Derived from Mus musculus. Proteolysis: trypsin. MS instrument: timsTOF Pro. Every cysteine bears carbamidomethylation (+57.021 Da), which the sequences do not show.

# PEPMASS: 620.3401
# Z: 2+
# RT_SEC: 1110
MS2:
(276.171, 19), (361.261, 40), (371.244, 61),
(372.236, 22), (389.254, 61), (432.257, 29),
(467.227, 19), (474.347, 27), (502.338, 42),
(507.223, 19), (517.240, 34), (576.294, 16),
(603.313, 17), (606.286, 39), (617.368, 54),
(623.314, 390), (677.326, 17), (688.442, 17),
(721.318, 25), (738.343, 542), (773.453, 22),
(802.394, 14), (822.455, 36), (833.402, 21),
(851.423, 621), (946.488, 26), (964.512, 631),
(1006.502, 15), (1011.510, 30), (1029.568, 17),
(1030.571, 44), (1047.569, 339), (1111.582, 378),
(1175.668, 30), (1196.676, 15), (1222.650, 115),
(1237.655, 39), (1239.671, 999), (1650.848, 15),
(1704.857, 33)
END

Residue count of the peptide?
Its length is 10 residues.

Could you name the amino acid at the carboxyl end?
Arginine (R).

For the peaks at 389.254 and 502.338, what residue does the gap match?
The difference is 113.084, which corresponds to leucine or isoleucine (L/I), residue mass 113.084.

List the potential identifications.
KFIIDVGYER [almost certain]

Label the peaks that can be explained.
b2 = 276.171; a3 = 361.261; b3-18 = 371.244; b3 = 389.254; y3 = 467.227; a4 = 474.347; b4 = 502.338; y4-17 = 507.223; y5-17 = 606.286; b5 = 617.368; y5 = 623.314; y6-17 = 721.318; y6 = 738.343; b7 = 773.453; y7 = 851.423; y8-18 = 946.488; y8 = 964.512; b9-18 = 1047.569; y9 = 1111.582; parent = 1239.671

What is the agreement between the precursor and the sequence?
We calculate m/z 620.3402, so the error is -0.2 ppm.